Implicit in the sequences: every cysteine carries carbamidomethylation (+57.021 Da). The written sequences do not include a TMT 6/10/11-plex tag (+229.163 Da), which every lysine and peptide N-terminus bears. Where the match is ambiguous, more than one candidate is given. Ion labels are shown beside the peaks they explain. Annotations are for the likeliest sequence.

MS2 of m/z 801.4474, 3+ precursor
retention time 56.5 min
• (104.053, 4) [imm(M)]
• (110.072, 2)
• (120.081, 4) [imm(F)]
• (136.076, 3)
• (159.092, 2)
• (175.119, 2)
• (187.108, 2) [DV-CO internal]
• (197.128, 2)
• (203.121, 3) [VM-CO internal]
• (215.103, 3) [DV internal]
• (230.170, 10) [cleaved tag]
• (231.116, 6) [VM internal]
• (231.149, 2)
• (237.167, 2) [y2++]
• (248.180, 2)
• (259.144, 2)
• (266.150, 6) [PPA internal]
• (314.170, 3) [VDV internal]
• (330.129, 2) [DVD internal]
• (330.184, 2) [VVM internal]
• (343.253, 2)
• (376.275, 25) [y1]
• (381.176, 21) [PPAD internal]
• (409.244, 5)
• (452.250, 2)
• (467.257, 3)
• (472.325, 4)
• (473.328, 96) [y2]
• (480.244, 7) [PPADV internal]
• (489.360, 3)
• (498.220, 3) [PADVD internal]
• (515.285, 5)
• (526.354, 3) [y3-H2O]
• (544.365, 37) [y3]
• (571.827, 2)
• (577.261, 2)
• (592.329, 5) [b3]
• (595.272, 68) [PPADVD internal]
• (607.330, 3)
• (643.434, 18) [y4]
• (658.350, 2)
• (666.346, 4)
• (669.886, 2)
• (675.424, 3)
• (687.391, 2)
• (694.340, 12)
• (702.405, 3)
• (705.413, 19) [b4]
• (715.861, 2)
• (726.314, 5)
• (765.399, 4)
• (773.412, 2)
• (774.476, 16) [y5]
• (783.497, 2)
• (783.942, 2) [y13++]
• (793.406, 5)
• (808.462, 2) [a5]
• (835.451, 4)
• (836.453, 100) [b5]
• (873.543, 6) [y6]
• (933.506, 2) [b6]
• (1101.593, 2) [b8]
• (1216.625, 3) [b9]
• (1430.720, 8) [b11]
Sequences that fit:
  FSQIMPPADVDVVMVAPK - 99%
Formula: C104[13C]8H182N22[15N]2O29S2
Mass error: +2.0 ppm
Share of listed intensity explained: 83%
Backbone bonds with an ion: 13 of 17
From protein: Ketol-acid reductoisomerase (NADP(+)) (ilvC, A0A6P1ZGI2)
Residues: 112-129
Organism: Oceanidesulfovibrio marinus
Stretches of unproven order: F1-Q3, P7-A8, V10-D11

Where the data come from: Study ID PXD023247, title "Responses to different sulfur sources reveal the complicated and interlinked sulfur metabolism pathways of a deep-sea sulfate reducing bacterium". Sample species: Oceanidesulfovibrio marinus. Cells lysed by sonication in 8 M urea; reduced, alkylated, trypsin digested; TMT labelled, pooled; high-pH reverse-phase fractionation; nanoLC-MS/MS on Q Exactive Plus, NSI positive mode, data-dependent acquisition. Conditions of this sample: run type: fraction series; strain: CS1; material: cells. Digestion protease: trypsin. The instrument in this experiment was Q Exactive Plus; ions were fragmented by HCD.